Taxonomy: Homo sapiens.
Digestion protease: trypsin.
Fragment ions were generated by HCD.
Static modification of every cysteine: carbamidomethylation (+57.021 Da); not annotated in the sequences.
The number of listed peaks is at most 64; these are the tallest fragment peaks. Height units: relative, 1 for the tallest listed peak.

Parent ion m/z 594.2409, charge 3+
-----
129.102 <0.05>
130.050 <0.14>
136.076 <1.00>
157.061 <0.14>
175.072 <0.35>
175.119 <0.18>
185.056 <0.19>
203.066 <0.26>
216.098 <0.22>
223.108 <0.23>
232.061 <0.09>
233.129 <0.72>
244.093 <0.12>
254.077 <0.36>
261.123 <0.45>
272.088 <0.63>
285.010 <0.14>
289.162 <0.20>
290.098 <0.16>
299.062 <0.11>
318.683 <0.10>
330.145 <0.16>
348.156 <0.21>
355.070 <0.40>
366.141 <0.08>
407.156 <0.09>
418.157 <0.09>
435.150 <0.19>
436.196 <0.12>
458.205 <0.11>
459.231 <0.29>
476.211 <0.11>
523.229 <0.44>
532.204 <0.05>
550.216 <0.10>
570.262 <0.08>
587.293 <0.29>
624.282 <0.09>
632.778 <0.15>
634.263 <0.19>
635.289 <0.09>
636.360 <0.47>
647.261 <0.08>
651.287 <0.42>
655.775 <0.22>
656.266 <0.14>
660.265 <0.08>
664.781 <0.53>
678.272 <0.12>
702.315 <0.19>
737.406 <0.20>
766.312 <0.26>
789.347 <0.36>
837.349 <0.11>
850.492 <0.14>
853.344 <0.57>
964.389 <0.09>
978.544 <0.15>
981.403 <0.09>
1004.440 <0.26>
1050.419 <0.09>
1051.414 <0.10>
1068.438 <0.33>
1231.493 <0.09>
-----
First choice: DSSYPYSQSDQSM(+15.99)NR (prob. 0.99)
PTMs: oxidation on M13
Chemical formula: C71H105N21O31S
Calculated mass: 1779.7006 Da
Matched intensity: 75%
Cleavages seen: 13 of 14
Protein: BAG family molecular chaperone regulator 4 (BAG4, O95429)
Position in protein: 297-311
Observed mass: 1779.701 Da
Explained peaks:
136.076	Imm-Y
175.072	a_2
175.119	y_1
185.056	b_2-H2O
203.066	b_2
216.098	SQ internal
233.129	YP-CO internal
244.093	DQ internal
261.123	YP internal
272.088	b_3-H2O
289.162	y_2
290.098	b_3
330.145	SYP-H2O internal
348.156	SYP internal
418.157	SQSD internal
435.150	b_4-H2O
436.196	y_3
459.231	y_4-CH4SO
476.211	PYSQ internal
523.229	y_4
532.204	b_5-H2O
550.216	b_5
587.293	y_5-CH4SO
632.778	y_11-CH4SO²⁺
634.263	y_5-NH3
651.287	y_5
655.775	y_11-H2O²⁺
656.266	y_11-NH3²⁺
664.781	y_11²⁺
678.272	PYSQSD internal
702.315	y_6-CH4SO
766.312	y_6
789.347	y_7-CH4SO
853.344	y_7
981.403	y_8
1004.440	y_9-CH4SO
1050.419	y_9-H2O
1051.414	y_9-NH3
1068.438	y_9
1231.493	y_10